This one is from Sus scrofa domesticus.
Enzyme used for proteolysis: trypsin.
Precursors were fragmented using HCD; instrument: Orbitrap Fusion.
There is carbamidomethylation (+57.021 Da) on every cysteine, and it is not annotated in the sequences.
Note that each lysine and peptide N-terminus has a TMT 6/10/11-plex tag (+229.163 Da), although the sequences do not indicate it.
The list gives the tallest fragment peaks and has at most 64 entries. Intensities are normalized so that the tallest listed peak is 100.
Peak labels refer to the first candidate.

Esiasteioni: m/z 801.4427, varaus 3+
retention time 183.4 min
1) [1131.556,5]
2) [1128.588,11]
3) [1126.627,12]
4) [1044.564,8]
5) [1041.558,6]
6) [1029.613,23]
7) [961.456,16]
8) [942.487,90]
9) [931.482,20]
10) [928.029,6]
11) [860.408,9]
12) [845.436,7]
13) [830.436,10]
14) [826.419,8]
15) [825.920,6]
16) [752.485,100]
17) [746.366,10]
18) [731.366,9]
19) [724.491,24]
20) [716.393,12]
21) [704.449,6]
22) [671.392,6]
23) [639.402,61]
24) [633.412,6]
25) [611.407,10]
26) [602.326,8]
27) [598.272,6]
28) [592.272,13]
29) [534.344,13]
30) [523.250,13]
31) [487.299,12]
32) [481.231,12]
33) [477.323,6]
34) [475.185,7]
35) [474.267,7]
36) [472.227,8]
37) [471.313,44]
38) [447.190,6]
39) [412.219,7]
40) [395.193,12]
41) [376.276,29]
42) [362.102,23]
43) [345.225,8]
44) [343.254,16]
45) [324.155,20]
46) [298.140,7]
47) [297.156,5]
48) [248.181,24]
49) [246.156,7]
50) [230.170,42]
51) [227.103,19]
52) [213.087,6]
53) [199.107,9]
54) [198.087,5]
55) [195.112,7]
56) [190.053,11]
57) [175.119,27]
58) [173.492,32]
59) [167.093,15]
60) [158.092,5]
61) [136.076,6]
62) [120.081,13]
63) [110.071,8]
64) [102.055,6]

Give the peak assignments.
y1 175.12
y2 246.16
y3 345.23
y4 474.27
y6 716.39
y7 845.44
y8 942.49
y9 1041.56
y10 1128.59
y15(2+) 825.92
b1 343.25
b2 471.31
b4 639.40
b5 752.49
y1-17 158.09
a4 611.41
a5 724.49
internal PP 195.11
internal PE-28 199.11
internal PE 227.10
internal QPA 297.16
internal PEA 298.14
internal PPE 324.16
internal PPEA 395.19
internal QSVP 412.22
internal PPEAQ 523.25
internal PELEE 598.27
E immonium 102.06
cleaved tag 230.17
y15(2+) isotope 826.42

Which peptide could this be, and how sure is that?
1. LQPALPPEAQSVPELEEVAR, probability 0.99
Probable co-eluting peptide: WNTDNTLGTEITVEDQLAR (3+, m/z 802.41): y4 487.30, y5 602.33, y6 731.37, b4 746.37, y7 830.44, b5 860.41, y8 931.48, b6 961.46, y9 1044.56, b8 1131.56